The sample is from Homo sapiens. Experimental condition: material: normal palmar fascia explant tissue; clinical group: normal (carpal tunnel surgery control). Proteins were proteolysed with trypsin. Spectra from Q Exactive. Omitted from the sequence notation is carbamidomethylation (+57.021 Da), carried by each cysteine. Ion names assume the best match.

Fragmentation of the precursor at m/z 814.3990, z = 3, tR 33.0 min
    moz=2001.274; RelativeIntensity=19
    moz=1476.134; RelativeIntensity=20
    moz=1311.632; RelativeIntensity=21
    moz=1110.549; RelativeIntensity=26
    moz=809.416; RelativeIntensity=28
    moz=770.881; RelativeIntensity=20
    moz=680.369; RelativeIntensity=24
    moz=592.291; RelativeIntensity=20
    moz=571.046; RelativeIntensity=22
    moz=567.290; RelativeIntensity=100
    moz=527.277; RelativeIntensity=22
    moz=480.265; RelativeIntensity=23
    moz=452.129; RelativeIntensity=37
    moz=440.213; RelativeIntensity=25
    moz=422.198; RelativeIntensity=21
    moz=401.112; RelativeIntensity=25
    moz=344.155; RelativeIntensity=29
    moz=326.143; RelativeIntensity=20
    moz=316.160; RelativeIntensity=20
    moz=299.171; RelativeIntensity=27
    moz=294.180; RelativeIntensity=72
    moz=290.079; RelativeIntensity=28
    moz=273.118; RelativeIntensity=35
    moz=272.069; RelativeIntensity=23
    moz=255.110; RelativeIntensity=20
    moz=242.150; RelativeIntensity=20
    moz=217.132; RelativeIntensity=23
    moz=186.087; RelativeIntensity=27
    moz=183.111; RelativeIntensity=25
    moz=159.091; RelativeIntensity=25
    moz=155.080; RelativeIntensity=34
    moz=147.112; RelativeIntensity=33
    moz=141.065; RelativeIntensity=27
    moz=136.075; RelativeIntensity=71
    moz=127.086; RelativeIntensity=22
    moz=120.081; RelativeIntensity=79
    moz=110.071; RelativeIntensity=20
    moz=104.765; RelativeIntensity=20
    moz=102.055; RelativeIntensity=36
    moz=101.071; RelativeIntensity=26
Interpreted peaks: 147.112 is y1 +K | 294.180 is y2 +F | 567.290 is y4 +SW | 680.369 is y5 +I | 809.416 is y6 +E | 527.277 is y8^2 +PF | 1110.549 is y9 +G | 273.118 is b3 +GTN | 344.155 is b4 +A | 141.065 is b2-H2O | 255.110 is b3-H2O | 326.143 is b4-H2O | 440.213 is b5-NH3 | 316.160 is a4 | 127.086 is int(GP-CO) | 155.080 is int(GP) | 186.087 is int(NA) | 242.150 is int(LQ) | 272.069 is int(CE-H2O) | 290.079 is int(CE) | 299.171 is int(NAL) | 101.071 is Q immonium | 102.055 is E immonium | 120.081 is F immonium | 159.091 is W immonium
What it could be:
* GTNALLQCEVSGTGPFEISWFK: 90%
Mods: only the fixed ones
Molecular formula: C110H165N27O34S
Precursor mass error: +0.8 ppm
Protein match: Titin (TTN, Q8WZ42)
Species: Homo sapiens
Observed mass: 2440.175 Da
Stretches of unproven order: G1-N3, L5-T13, P15-F16, S19-W20